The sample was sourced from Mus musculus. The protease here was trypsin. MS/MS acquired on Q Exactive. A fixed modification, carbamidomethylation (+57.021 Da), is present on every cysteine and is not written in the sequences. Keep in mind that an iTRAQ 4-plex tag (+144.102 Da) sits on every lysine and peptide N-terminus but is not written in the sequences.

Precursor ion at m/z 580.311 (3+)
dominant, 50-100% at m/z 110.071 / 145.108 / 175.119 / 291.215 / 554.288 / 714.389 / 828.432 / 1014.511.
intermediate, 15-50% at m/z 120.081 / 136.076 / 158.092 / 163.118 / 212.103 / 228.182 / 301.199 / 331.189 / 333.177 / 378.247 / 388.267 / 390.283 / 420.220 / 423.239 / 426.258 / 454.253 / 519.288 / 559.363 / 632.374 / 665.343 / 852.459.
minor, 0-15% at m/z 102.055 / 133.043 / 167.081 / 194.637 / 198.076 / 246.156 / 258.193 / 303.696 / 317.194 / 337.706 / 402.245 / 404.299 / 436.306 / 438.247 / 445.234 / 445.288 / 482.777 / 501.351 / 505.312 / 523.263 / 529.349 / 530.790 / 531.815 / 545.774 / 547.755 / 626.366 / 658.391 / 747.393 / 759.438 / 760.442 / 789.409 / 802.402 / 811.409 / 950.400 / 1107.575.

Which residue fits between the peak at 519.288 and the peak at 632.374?
The separation is 113.086, consistent with leucine or isoleucine (L/I) at residue mass 113.084.

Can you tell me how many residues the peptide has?
The peptide is 13 residues long.

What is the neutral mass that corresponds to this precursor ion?
It comes to 1737.911 Da, via (m/z − 1.00728) × 3.

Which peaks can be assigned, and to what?
y1: 175.119
y4: 420.220
y5: 519.288
y6: 632.374
y7: 747.393
b3^2+: 337.706
b5^2+: 423.239
b7: 1107.575
b7^2+: 554.288
y1-NH3: 158.092
b7-NH3^2+: 545.774
immonium E: 102.055
immonium F: 120.081
intact tag: 145.108

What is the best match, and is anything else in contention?
QKEGNFDIVSGTR (90%)

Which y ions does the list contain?
y1, y4, y5, y6 and y7.

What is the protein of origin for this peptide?
Dolichol-phosphate mannosyltransferase subunit 1 (Dpm1, O70152), residues 135 to 147.